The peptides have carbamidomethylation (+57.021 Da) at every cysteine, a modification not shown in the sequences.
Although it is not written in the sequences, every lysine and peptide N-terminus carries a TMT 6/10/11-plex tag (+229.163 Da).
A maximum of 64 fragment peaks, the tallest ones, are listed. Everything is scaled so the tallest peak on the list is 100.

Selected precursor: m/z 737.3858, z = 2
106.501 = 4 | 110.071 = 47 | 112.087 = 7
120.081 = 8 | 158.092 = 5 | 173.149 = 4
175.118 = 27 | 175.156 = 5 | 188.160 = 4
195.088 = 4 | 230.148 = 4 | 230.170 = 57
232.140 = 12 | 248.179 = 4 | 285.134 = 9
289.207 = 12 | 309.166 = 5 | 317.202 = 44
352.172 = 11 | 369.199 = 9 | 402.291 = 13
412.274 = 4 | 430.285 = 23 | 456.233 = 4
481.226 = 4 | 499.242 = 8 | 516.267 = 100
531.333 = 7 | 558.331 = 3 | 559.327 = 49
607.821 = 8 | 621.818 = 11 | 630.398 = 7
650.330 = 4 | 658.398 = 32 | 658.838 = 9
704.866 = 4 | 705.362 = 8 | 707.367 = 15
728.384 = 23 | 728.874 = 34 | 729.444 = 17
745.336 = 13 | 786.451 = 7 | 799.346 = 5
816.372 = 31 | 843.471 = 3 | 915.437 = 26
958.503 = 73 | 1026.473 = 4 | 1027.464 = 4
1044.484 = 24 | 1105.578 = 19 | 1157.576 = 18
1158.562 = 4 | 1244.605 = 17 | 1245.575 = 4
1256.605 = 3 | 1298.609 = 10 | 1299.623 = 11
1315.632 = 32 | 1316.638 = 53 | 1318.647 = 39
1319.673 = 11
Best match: SIEVAGGDFHGR (confidence 99%)
Formula: C61[13C]4H101N18[15N]O20; Calculated monoisotopic mass: 1472.7575 Da; Precursor error: -0.3 ppm; Intensity explained: 74%; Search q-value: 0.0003; Observed mass: 1472.757 Da; Residues the ladder does not order: none
Marked peaks: 175.118 [y1], 232.140 [y2], 369.199 [y3], 516.267 [y4], 745.336 [y7], 816.372 [y8], 915.437 [y9], 1044.484 [y10], 1157.576 [y11], 317.202 [b1], 430.285 [b2], 559.327 [b3], 658.398 [b4], 786.451 [b6], 843.471 [b7], 958.503 [b8], 1105.578 [b9], 621.818 [b10^2], 650.330 [b11^2], 158.092 [y1-17], 352.172 [y3-17], 499.242 [y4-17], 799.346 [y8-17], 1026.473 [y10-18], 1027.464 [y10-17], 412.274 [b2-18], 289.207 [a1], 402.291 [a2], 531.333 [a3], 630.398 [a4], 728.384 [precursor-18^2], 728.874 [precursor-17^2], 195.088 [internal HG], 285.134 [internal FH], 110.071 [H immonium], 112.087 [R-17 immonium], 120.081 [F immonium], 230.170 [intact tag]

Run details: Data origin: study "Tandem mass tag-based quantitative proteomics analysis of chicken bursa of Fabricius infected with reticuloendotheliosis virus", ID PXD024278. The sample under study is from Gallus gallus. Protease: trypsin. Instrument and fragmentation method: Q Exactive Plus, HCD.